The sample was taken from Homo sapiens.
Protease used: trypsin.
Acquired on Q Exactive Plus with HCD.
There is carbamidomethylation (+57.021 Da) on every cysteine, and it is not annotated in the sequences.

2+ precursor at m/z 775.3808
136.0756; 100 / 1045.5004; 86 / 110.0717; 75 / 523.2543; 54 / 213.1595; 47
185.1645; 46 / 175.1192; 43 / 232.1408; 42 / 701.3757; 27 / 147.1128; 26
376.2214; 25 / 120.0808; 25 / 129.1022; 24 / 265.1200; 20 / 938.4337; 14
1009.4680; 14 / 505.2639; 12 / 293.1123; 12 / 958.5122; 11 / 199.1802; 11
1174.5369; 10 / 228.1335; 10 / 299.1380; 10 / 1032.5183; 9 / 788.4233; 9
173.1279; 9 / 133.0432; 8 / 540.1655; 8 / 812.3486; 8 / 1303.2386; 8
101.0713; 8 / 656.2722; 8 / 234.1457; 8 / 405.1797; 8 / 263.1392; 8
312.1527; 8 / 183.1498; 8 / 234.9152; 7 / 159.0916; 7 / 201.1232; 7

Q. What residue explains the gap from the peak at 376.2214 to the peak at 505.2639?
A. Here the gap is 129.0425, a match for glutamate (E) with its residue mass of 129.0426.

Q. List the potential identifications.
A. LVYEPCSPVDGVSK
Estimated confidence: 0.99
Other candidates: none found

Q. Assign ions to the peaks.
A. 129.1022 is y1-H2O, 133.0432 is C(cam) immonium, 136.0756 is Y immonium, 147.1128 is y1, 185.1645 is a2, 213.1595 is b2, 234.1457 is y2, 263.1392 is VY internal, 265.1200 is YE-CO internal, 293.1123 is YE internal, 312.1527 is PVD internal, 376.2214 is b3, 505.2639 is b4, 523.2543 is y10^2+, 656.2722 is PCSPVD internal, 701.3757 is y7, 788.4233 is y8, 1045.5004 is b9, 1174.5369 is y11

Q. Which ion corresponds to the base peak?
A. The identity of the m/z 136.0756 peak is Y immonium: the immonium ion of tyrosine.